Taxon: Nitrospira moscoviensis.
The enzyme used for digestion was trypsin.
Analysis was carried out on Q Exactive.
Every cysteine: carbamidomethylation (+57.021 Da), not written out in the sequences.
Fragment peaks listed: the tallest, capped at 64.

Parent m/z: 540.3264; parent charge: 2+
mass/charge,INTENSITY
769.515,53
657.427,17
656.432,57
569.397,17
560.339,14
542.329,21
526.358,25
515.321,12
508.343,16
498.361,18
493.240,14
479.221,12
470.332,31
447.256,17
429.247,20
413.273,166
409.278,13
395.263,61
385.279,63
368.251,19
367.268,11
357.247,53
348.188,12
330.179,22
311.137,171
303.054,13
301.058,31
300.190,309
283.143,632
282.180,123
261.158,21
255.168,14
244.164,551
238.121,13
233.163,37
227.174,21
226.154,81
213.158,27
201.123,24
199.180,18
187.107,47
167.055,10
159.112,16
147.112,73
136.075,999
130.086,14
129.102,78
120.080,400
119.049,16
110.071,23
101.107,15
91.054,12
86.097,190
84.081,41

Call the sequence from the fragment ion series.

Precursor (2+) at m/z 540.3264: neutral mass 1078.638 Da.

y fragments, read from the C-terminus, starting with one water and one proton (19.018):
y1 147.112: +128.094 = K
y2 244.164: +97.052 = P
y3 357.247: +113.083 = L/I
y4 470.332: +113.085 = L/I
y5 569.397: +99.065 = V
y6 656.432: +87.035 = S
y7 769.515: +113.083 = L/I
The whole peptide (MH+) lies 310.13 above the last y ion, matching tentatively F + Y, order unknown

Sequence with mass gaps: <310.13>LSVLLPK. Leu and Ile weigh the same, so both are written L.

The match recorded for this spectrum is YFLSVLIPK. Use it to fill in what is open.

- YF: calculated 310.132, observed 310.13
Total: 1078.643 Da calculated, 1078.638 Da from the precursor.

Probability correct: 99%
Explained peaks:
84.081 → immonium K-NH3
86.097 → immonium L/I
101.107 → immonium K
120.080 → immonium F
129.102 → y_1-H2O
130.086 → y_1-NH3
136.075 → immonium Y
147.112 → y_1
159.112 → SV-CO internal
187.107 → SV internal
199.180 → LI-CO internal
201.123 → LS internal
213.158 → VL internal
226.154 → y_2-H2O
227.174 → LI internal
233.163 → FL-CO internal
244.164 → y_2
261.158 → FL internal
282.180 → LSV-H2O internal
283.143 → a_2
300.190 → LSV internal
311.137 → b_2
330.179 → FLS-H2O internal
348.188 → FLS internal
357.247 → y_3
413.273 → LSVL internal
447.256 → FLSV internal
470.332 → y_4
493.240 → b_4-H2O
569.397 → y_5
656.432 → y_6
769.515 → y_7